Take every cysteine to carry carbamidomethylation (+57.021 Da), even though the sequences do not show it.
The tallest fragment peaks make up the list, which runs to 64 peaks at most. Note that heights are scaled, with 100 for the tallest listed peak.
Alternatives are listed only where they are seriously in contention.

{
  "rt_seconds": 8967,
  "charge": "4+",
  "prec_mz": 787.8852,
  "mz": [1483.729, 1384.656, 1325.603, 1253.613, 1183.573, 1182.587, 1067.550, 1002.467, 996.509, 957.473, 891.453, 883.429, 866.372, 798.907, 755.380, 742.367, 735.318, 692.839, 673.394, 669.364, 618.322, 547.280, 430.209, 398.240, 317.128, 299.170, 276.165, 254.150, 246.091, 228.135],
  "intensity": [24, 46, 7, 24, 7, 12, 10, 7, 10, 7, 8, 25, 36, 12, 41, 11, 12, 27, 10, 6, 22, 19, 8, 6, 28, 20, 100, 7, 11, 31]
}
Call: VQADYTGMLGTVMNALVMADALQHAGVDTR, probability 99%
Calculated mass: 3147.5151 Da
Error: -1.1 ppm
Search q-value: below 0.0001
Taxon: Streptococcus mutans
Neutral mass: 3147.512 Da
Residues the ladder does not order: V1-Q2, D4-G7, L9-M13, N14-A15, G26-D28, T29-R30
Fragment assignments: 276.165 y2+ | 547.280 y5+ | 618.322 y6+ | 755.380 y7+ | 883.429 y8+ | 996.509 y9+ | 1067.550 y10+ | 1182.587 y11+ | 1253.613 y12+ | 1384.656 y13+ | 692.839 y13++ | 1483.729 y14+ | 742.367 y14++ | 798.907 y15++ | 891.453 y17++ | 228.135 b2+ | 299.170 b3+ | 735.318 b7+ | 866.372 b8+ | 246.091 int(MN) | 317.128 int(MNA) | 398.240 int(NALV) | 430.209 int(MNAL)

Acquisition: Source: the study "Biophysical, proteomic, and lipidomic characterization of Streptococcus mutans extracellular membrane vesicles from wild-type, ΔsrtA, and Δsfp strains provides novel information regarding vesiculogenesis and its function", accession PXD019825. The sample originates from Streptococcus mutans serotype C. Sample conditions: material: cytoplasmic membrane; medium: Terleckyj defined medium; genotype: srtA deletion. enzyme=trypsin. MS instrument: Q Exactive HF.